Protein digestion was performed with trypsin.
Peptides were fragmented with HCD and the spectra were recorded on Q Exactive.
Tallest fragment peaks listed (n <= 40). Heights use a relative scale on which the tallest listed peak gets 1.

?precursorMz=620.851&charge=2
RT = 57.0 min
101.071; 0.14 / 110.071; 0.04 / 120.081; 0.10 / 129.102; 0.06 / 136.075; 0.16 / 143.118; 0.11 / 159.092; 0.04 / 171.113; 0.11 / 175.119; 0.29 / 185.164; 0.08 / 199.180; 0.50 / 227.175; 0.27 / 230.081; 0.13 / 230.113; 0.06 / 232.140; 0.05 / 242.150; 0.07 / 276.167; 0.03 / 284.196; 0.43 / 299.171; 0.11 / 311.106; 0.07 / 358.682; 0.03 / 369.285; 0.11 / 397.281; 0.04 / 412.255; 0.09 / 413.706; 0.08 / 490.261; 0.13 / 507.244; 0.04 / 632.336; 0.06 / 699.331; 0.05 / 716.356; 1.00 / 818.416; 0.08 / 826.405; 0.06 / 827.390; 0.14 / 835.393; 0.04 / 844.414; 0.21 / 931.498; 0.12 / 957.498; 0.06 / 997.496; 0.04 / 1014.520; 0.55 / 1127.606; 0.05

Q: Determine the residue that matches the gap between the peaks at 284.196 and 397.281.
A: The peaks are 113.085 apart, matching leucine or isoleucine (L/I) with residue mass 113.084.

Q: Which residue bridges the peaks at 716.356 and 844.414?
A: The residue matching the gap of 128.058 is glutamine (Q), residue mass 128.059.

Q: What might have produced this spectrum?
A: ILGLQPESLDR - confident

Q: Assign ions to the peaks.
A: 175.119 = y1 +R; 490.261 = y4 +SLD; 716.356 = y6 +PE; 358.682 = y6++; 844.414 = y7 +Q; 957.498 = y8 +L; 1014.520 = y9 +G; 1127.606 = y10 +L; 227.175 = b2 +IL; 284.196 = b3 +G; 397.281 = b4 +L; 699.331 = y6-NH3; 826.405 = y7-H2O; 827.390 = y7-NH3; 413.706 = y7-H2O++; 997.496 = y9-NH3; 199.180 = a2; 369.285 = a4; 143.118 = int LG-CO; 171.113 = int LG; 242.150 = int LQ; 299.171 = int GLQ; 412.255 = int LGLQ; 101.071 = imm. Q

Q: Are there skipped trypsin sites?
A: Missed cleavages: none.